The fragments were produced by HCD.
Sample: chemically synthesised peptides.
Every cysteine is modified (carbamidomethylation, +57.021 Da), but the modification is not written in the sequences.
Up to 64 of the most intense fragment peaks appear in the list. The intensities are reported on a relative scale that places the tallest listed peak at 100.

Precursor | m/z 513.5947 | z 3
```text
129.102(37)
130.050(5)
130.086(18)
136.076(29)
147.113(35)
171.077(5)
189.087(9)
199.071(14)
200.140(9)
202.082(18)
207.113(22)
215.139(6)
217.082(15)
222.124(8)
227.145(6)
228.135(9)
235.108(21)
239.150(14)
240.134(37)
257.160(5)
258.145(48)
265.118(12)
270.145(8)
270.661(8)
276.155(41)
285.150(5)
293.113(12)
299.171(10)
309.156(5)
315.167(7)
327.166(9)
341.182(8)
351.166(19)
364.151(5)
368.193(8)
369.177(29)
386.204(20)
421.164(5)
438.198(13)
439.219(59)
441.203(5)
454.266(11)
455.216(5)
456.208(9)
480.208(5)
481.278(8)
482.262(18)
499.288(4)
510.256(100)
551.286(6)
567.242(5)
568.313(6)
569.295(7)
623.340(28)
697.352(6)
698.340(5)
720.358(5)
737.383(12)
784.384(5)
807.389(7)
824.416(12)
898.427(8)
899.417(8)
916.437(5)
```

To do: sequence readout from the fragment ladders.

The neutral mass is 1537.762 Da for the 3+ precursor at m/z 513.5947.

y series, read from the C-terminus, starting from water plus a proton (19.018):
y1 147.113: +128.095 = K
y2 276.155: +129.042 = E
y3 439.219: +163.064 = Y
y4 510.256: +71.037 = A
y5 623.340: +113.084 = L/I
y6 737.383: +114.043 = N
y7 824.416: +87.033 = S
Subtract the last y ion from the whole peptide (MH+): 714.35 = a gap of unknown composition

b series from the N-terminal end, starting value H+ (1.007):
b2 257.160: +256.153 = tentatively K + Q, order unknown
b3 386.204: +129.044 = E
b4 499.288: +113.084 = L/I
b(n) 916.437: +417.149 = a gap of unknown composition

From b 499.288, y 824.416 and the neutral mass: 216.07 = tentatively D + T, or E + S, order unknown

These steps get as far as [256.153 Da]EL[216.07 Da]SNLAYEK, leaving the gaps open. Each L may be isoleucine.

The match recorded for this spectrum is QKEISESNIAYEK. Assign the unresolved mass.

256.153: QK, 256.154 by calculation
216.07: SE, 216.075 by calculation
Total: 1537.762 Da calculated, 1537.762 Da from the precursor.

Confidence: firm
Annotation: 510.26 y(4), 439.22 y(3), 258.15 y(2)-H2O, 276.16 y(2), 240.13 b(2)-NH3, 129.10 y(1)-H2O, 147.11 y(1), 136.08 imm(Y), 369.18 b(3)-NH3, 623.34 y(5), 207.11 int AY-CO, 235.11 int AY, 386.20 b(3), 482.26 b(4)-NH3, 130.09 y(1)-NH3, 202.08 int SN, 217.08 int SE, 239.15 b(2)-H2O, 199.07 int SE-H2O, 737.38 y(6), 824.42 y(7), 293.11 int YE, 265.12 int YE-CO, 299.17 int NIA, 200.14 int NI-CO, 228.14 int NI, 189.09 int SE-CO, 899.42 b(8)-NH3, 368.19 b(3)-H2O, 481.28 b(4)-H2O, 898.43 b(8)-H2O, 569.30 b(5)-NH3, 315.17 int SNI, 807.39 y(7)-NH3, 697.35 b(6)-H2O, 568.31 b(5)-H2O, 916.44 b(8), 720.36 y(6)-NH3, 364.15 int AYE, 698.34 b(6)-NH3, 285.15 b(5)-NH3^2, 784.38 b(7)-H2O, 257.16 b(2), 499.29 b(4)